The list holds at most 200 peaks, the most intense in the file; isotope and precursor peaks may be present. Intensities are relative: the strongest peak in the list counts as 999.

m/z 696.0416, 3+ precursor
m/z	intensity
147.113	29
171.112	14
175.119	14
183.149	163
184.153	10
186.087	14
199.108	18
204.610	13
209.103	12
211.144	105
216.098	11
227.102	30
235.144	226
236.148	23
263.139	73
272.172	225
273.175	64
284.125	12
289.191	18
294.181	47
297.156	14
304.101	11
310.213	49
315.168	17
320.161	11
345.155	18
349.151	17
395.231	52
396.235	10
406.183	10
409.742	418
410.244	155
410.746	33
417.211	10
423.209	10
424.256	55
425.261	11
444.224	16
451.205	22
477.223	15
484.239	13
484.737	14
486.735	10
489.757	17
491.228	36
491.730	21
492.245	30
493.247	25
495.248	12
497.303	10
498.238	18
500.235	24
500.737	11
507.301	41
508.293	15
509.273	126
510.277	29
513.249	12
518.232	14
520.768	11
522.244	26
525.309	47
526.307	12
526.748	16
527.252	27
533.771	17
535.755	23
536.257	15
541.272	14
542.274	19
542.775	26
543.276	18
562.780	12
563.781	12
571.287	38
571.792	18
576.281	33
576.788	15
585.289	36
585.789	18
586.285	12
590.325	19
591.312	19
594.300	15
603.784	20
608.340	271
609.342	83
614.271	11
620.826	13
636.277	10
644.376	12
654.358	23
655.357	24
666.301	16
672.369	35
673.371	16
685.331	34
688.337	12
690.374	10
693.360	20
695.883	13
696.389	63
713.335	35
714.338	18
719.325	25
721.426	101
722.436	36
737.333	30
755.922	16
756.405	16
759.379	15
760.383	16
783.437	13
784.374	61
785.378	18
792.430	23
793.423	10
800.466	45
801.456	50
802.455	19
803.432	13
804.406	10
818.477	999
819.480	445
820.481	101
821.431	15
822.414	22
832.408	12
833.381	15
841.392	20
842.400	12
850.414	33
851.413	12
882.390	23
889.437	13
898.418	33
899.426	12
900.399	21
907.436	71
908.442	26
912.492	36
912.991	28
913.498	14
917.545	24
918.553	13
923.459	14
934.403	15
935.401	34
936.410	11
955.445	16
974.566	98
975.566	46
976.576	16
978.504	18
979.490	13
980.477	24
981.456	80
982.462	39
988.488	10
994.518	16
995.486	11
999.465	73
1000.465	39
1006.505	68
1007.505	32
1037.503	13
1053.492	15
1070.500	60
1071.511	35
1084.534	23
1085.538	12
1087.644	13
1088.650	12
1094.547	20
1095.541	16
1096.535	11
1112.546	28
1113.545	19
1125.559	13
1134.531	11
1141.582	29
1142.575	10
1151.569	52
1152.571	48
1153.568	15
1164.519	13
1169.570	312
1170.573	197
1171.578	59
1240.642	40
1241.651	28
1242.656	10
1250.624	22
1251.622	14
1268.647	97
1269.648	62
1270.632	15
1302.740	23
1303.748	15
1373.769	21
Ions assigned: y1 at 147.113, internal-LG at 171.112, internal-PI-CO at 183.149, internal-PI-CO isotope at 184.153, internal-GQ at 186.087, internal-HA at 209.103, internal-PI at 211.144, internal-NT at 216.098, a2 at 235.144, a2 isotope at 236.148, b2 at 263.139, y2 at 294.181, internal-VNT-H2O at 297.156, internal-VPI at 310.213, internal-VNT at 315.168, b3 at 320.161, internal-YGQ at 349.151, y3 at 395.231, y3 isotope at 396.235, y7 2+ at 409.742, y7 2+ isotope at 410.244, y7 2+ 2nd isotope at 410.746, internal-PIVN at 424.256, internal-PIVN isotope at 425.261, internal-GQQH at 451.205, b10-H2O 2+ at 491.228, b10-H2O 2+ isotope at 491.730, y4-NH3 at 492.245, b10 2+ at 500.235, b10 2+ isotope at 500.737, y4 at 509.273, y4 isotope at 510.277, b5 at 576.281, b12 2+ at 585.289, b12 2+ isotope at 585.789, y5-H2O at 590.325, y5-NH3 at 591.312, y5 at 608.340, y5 isotope at 609.342, internal-PIVNTF at 672.369, internal-PIVNTF isotope at 673.371, b6 at 713.335, b6 isotope at 714.338, y6 at 721.426, y6 isotope at 722.436, y15 2+ at 755.922, b7 at 784.374, b7 isotope at 785.378, y7-H2O at 800.466, y7-NH3 at 801.456, y7-NH3 isotope at 802.455, y7 at 818.477, y7 isotope at 819.480, y7 2nd isotope at 820.481, b8 at 841.392, b8 isotope at 842.400, b9 at 898.418, b9 isotope at 899.426, y18 2+ at 912.492, y18 2+ isotope at 912.991, y18 2+ 2nd isotope at 913.498, y8 at 917.545, y8 isotope at 918.553, y9 at 974.566, y9 isotope at 975.566, y9 2nd isotope at 976.576, b10-H2O at 981.456, b10-H2O isotope at 982.462, b10 at 999.465, b10 isotope at 1000.465, y10 at 1087.644, y10 isotope at 1088.650, b11-H2O at 1094.547, b11-H2O isotope at 1095.541, b11 at 1112.546, b11 isotope at 1113.545, a12 at 1141.582, b12-H2O at 1151.569, b12-H2O isotope at 1152.571, b12-H2O 2nd isotope at 1153.568, b12 at 1169.570, b12 isotope at 1170.573, b12 2nd isotope at 1171.578, a13 at 1240.642, a13 isotope at 1241.651, a13 2nd isotope at 1242.656, b13-H2O at 1250.624, b13-H2O isotope at 1251.622, b13 at 1268.647, b13 isotope at 1269.648, y13 at 1302.740, y13 isotope at 1303.748, y14 at 1373.769
Potential peptides:
1) VYGQQHAGGTLGVPIVNTFK, probability 99%
Monoisotopic mass: 2085.1007 Da
Error: +1.1 ppm
Share of listed intensity explained: 73%
Cleavages seen: 17 of 19
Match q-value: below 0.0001
Observed mass: 2085.103 Da
Residues the ladder does not order: V1-Y2

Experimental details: Organism(s): Maribacter sp. MAR_2009_72. Experimental condition: strain: MAR_2009_72 (DSM 29384); material: cells; medium: HaHa_100V with 0.3 g/L casamino acids; treatment: galactose; dose: 2 g/L; time: harvest at OD600 0.25. Digestion enzyme: trypsin. Instrument: Q Exactive HF, HCD.